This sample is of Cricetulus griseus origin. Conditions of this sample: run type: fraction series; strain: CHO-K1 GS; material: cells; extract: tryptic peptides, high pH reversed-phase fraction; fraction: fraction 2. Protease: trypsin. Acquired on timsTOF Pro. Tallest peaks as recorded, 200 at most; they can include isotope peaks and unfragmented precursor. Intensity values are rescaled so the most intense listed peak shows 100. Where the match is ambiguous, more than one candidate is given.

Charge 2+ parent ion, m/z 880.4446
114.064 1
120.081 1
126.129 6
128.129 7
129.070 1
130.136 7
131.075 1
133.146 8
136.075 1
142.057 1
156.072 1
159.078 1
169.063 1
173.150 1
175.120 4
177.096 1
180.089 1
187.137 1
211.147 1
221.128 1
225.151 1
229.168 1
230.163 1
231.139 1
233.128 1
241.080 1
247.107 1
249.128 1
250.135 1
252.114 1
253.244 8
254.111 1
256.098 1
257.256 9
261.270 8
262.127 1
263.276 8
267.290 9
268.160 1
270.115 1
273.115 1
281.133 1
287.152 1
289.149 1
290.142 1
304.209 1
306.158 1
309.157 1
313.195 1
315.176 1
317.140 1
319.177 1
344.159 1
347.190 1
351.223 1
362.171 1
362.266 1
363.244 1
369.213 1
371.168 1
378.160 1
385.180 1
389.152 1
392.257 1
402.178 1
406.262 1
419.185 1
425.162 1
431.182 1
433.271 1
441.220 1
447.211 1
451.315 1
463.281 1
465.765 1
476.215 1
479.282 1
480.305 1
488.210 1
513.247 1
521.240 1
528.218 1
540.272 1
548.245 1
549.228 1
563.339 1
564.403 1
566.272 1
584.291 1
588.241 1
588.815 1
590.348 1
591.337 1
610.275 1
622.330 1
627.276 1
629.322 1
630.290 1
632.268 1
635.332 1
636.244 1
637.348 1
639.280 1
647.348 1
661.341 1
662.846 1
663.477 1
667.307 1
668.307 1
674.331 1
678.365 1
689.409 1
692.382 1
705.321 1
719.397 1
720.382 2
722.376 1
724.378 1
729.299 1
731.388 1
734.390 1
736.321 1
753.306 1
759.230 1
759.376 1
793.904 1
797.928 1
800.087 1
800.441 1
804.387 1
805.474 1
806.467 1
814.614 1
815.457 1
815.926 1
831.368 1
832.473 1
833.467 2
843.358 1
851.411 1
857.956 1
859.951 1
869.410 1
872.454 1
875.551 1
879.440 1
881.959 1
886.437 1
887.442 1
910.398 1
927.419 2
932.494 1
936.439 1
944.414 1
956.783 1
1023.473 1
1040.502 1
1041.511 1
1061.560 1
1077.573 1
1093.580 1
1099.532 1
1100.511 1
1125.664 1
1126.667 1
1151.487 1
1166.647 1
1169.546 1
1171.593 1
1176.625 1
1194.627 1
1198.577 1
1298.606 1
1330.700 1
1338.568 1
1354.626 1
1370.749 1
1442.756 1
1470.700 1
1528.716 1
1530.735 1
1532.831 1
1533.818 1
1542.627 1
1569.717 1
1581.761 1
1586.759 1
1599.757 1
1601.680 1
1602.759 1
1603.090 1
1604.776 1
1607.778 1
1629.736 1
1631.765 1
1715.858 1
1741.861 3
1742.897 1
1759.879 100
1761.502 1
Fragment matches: 175.120 -> y1 +R, 290.142 -> y2 +D, 419.185 -> y3 +E, 667.307 -> y5 +TF, 927.419 -> y7 +PY, 1040.502 -> y8 +I, 1169.546 -> y9 +E, 1354.626 -> y11 +GQ, 406.262 -> b1 +[TMTpro]-T, 463.281 -> b2 +G, 591.337 -> b3 +Q, 720.382 -> b4 +E, 833.467 -> b5 +I, 1093.580 -> b7 +PY, 1194.627 -> b8 +T, 273.115 -> y2-NH3, 548.245 -> y4-H2O, 549.228 -> y4-NH3, 910.398 -> y7-NH3, 1023.473 -> y8-NH3, 815.457 -> b5-H2O, 1176.625 -> b8-H2O, 563.339 -> a3, 805.474 -> a5, 1759.879 -> parent, 120.081 -> immonium F, 136.075 -> immonium Y, 126.129 -> reporter ion, 128.129 -> reporter ion, 130.136 -> reporter ion, 133.146 -> reporter ion, 668.307 -> y5 isotope, 1041.511 -> y8 isotope
Peptide: [TMTpro]-TGQEIPYTFEDR - highly likely, 90%
Modified residues: a TMTpro tag on the N-terminus; Formula: C72[13C]7H119N17[15N]2O26; Mass error: -0.2 ppm; Share of listed intensity explained: 68%; Backbone bonds with an ion: 10 of 11; Measured neutral mass: 1758.875 Da; Stretches of unproven order: P6-Y7